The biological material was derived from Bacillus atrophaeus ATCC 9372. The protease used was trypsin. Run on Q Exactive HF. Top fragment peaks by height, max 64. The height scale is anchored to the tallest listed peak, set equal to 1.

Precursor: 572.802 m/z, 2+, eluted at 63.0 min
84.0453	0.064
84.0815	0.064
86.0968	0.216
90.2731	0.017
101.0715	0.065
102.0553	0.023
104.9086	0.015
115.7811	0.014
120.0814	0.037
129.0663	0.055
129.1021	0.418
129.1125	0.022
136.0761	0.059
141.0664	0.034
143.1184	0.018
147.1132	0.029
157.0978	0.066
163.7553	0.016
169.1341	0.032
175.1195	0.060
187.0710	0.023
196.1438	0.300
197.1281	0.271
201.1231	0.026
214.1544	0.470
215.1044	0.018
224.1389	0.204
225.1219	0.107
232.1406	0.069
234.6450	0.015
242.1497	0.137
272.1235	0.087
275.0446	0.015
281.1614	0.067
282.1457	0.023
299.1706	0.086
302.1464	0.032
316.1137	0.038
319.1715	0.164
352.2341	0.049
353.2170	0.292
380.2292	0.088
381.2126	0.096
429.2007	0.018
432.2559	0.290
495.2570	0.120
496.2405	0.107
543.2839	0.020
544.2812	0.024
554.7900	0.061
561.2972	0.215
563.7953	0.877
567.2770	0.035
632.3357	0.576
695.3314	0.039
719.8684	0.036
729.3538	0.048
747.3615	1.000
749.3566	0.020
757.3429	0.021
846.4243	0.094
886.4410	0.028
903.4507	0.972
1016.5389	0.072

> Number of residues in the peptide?
11 residues long.

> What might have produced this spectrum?
QLGVDAELSGR
Conf.: near certain, 99%
Close rivals: none close

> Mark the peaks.
84.0453 = immonium E-H2O; 86.0968 = immonium L/I; 101.0715 = a1; 102.0553 = immonium E; 129.1021 = int GV-CO; 129.1125 = immonium R; 157.0978 = int GV; 175.1195 = y1; 187.0710 = int DA; 201.1231 = int LS; 214.1544 = a2; 215.1044 = int VD; 224.1389 = b2-H2O; 225.1219 = b2-NH3; 232.1406 = y2; 242.1497 = b2; 272.1235 = int GVD; 281.1614 = b3-H2O; 282.1457 = b3-NH3; 299.1706 = b3; 302.1464 = y3-NH3; 316.1137 = int DAE; 319.1715 = y3; 380.2292 = b4-H2O; 381.2126 = b4-NH3; 429.2007 = int DAEL; 432.2559 = y4; 495.2570 = b5-H2O; 496.2405 = b5-NH3; 543.2839 = y5-H2O; 561.2972 = y5; 563.7953 = precursor-H2O^2; 567.2770 = b6-NH3; 632.3357 = y6; 695.3314 = b7-H2O; 729.3538 = y7-H2O; 747.3615 = y7; 846.4243 = y8; 903.4507 = y9; 1016.5389 = y10

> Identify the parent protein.
lipoate--protein ligase (BATR1942_02735, A0ABM5LUJ0), residues 112 to 122.

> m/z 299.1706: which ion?
Peak at m/z 299.1706, assigned b3: the first 3 residues (QLG), charge 1+.

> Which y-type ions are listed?
y1, y2, y3, y4, y5, y6, y7, y8, y9 and y10.